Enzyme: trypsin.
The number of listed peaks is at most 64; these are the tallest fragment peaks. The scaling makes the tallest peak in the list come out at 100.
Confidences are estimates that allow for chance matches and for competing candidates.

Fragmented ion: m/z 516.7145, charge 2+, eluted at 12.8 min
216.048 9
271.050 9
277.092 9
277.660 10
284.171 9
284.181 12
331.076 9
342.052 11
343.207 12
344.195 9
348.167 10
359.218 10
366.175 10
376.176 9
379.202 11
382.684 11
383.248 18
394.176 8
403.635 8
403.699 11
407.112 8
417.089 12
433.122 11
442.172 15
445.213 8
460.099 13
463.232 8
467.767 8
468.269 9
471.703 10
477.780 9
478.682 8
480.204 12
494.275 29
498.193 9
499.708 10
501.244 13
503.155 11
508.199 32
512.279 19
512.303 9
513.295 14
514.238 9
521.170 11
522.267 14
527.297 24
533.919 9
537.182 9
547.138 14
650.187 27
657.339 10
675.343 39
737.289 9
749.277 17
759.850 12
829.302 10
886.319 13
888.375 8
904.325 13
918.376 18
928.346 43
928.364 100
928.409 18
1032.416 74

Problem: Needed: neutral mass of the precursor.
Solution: Neutral mass = 2 × (m/z − 1.00728) = 1031.414 Da.

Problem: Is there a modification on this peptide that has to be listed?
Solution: Modified: yes (phosphorylation on Y2).

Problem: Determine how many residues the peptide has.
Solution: It contains 7 residues.

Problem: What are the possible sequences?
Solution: NY[Phospho]YEVHK (98%)

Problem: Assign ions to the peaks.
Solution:
284.171 → y2
348.167 → int(EVH-H2O)
366.175 → int(EVH)
383.248 → y3
494.275 → y4-H2O
508.199 → precursor-NH3++
512.279 → y4
650.187 → b4
657.339 → y5-H2O
675.343 → y5
886.319 → b6
918.376 → y6
1032.416 → precursor

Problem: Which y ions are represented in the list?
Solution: y2, y3, y4, y5 and y6.

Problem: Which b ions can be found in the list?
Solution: b4 and b6.

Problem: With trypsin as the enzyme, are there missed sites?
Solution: No, none.